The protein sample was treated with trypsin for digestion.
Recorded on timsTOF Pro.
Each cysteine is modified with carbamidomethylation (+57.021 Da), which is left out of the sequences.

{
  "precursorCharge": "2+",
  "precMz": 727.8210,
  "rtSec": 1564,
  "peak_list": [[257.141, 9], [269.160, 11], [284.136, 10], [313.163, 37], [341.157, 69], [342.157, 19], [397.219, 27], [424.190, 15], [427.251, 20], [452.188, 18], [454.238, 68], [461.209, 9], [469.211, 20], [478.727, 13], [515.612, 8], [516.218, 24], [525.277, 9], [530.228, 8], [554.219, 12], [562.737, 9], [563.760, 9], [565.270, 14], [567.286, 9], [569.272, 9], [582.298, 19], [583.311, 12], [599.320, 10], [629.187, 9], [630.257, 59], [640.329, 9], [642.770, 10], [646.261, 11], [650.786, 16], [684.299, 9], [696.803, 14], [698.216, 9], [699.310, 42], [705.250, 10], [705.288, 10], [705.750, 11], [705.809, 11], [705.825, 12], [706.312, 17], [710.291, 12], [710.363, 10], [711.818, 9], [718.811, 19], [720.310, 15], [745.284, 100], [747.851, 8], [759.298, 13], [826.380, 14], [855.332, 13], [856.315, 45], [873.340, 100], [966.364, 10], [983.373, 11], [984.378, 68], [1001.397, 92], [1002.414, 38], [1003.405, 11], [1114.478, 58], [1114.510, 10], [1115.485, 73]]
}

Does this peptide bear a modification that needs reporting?
No, there is none to report.

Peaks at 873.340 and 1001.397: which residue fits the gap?
With a residue mass of 128.059, glutamine (Q) matches the gap of 128.057.

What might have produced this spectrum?
1) GPWLQQDNCSLH [99%]

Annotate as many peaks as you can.
y2+ = 269.160 | int(PW) = 284.136 | a3+ = 313.163 | b3+ = 341.157 | int(PWL) = 397.219 | b4+ = 454.238 | y4+ = 516.218 | int(PWLQ) = 525.277 | b5-NH3+ = 565.270 | b5+ = 582.298 | y5+ = 630.257 | y10++ = 650.786 | y11++ = 699.310 | b6+ = 710.363 | parent-H2O++ = 718.811 | y6+ = 745.284 | y7-H2O+ = 855.332 | y7-NH3+ = 856.315 | y7+ = 873.340 | y8-H2O+ = 983.373 | y8-NH3+ = 984.378 | y8+ = 1001.397 | y9+ = 1114.478 | y9+ M+1 = 1115.485

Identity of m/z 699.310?
That peak, m/z 699.310, is y11++: the last 11 residues (PWLQQDNCSLH), charge 2+.

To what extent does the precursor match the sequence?
Referenced to the computed m/z of 727.8277, the error is -9.2 ppm.

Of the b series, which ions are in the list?
b3, b4, b5 and b6.